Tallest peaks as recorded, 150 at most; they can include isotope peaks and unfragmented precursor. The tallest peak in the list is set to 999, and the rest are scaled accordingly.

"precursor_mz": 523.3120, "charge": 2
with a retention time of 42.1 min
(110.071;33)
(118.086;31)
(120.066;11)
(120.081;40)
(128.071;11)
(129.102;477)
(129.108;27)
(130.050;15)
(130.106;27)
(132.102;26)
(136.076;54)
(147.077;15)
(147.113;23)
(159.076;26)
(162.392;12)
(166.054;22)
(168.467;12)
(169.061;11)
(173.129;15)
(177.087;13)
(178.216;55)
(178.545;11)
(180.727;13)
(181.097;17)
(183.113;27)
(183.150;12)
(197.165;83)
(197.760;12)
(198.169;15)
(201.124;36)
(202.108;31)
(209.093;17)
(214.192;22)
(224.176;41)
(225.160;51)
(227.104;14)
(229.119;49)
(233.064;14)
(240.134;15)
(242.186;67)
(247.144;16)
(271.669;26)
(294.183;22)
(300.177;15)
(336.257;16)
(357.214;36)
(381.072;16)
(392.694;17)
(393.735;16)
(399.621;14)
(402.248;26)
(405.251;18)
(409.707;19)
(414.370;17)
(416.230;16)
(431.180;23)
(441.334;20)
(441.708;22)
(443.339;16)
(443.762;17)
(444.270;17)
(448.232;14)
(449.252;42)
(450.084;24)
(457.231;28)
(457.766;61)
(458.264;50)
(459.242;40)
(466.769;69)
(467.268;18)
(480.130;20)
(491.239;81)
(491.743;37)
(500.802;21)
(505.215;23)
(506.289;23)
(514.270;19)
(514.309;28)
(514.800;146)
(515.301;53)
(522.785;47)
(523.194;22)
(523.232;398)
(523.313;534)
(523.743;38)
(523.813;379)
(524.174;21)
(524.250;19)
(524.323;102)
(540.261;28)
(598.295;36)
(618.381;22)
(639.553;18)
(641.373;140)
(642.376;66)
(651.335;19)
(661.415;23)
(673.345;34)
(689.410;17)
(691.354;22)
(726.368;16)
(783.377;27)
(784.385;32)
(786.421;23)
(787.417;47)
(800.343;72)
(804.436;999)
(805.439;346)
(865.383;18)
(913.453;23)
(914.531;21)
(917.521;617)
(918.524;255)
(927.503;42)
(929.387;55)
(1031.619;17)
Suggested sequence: KLYGRAPQL (prob. 99%)
Modified residues: none
Calculated monoisotopic mass: 1044.6080 Da
Precursor mass error: +1.4 ppm
Backbone bonds with an ion: 6 of 8
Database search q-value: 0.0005
Taxon: Homo sapiens
Fragment assignments:
132.10  y1
136.08  imm Y
214.19  a2
224.18  b2-H2O
225.16  b2-NH3
242.19  b2
357.21  y3
393.74  b7^2
405.25  b3
448.23  internal-YGRA
449.25  b8-NH3^2
457.77  b8^2
458.26  b8^2+i
514.31  precursor-H2O^2
514.80  precursor-NH3^2
515.30  precursor-NH3^2+i
523.31  precursor^2
523.81  precursor^2+i
641.37  y6
642.38  y6+i
661.42  a6
689.41  b6
787.42  y7-NH3
804.44  y7
805.44  y7+i
914.53  b8
917.52  y8
918.52  y8+i

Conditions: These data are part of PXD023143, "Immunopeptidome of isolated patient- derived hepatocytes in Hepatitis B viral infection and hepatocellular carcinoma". The origin of the sample is Homo sapiens. Sample conditions: extract: HLA-I bound peptides (immunoprecipitation). No protease digestion was performed before the peptides were measured. These are HCD spectra acquired on Orbitrap Fusion Lumos.